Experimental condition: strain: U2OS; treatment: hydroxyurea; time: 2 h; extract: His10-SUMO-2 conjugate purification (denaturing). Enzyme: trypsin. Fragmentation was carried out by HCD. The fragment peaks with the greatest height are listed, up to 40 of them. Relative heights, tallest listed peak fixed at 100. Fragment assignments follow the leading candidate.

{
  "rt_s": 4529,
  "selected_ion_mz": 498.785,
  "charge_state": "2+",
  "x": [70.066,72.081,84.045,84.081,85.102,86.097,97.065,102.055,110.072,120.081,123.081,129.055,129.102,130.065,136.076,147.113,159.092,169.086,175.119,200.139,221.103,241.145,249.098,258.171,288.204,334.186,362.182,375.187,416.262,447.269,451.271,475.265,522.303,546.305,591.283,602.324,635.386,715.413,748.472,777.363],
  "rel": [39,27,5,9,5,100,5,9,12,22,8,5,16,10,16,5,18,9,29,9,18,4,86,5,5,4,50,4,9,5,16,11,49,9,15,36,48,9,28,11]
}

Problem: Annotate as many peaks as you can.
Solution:
84.05,a1
86.10,Imm-L/I
110.07,Imm-H
136.08,Imm-Y
175.12,y1
221.10,a2
249.10,b2
288.20,y2
334.19,a3
362.18,b3
447.27,a4
451.27,y3
475.27,b4
522.30,y4
546.31,b5
635.39,y5
748.47,y6

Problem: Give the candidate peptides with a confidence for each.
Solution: (pyro)-QHLLAYLR
Est. probability: 99%

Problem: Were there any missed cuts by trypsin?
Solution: Missed sites: 0.

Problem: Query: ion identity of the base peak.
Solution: m/z 86.097, ion Imm-L/I, the immonium ion of leucine or isoleucine.

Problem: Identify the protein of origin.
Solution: RAD9, HUS1, RAD1-interacting nuclear orphan protein 1 (RHNO1, Q9BSD3), residues 217 to 224.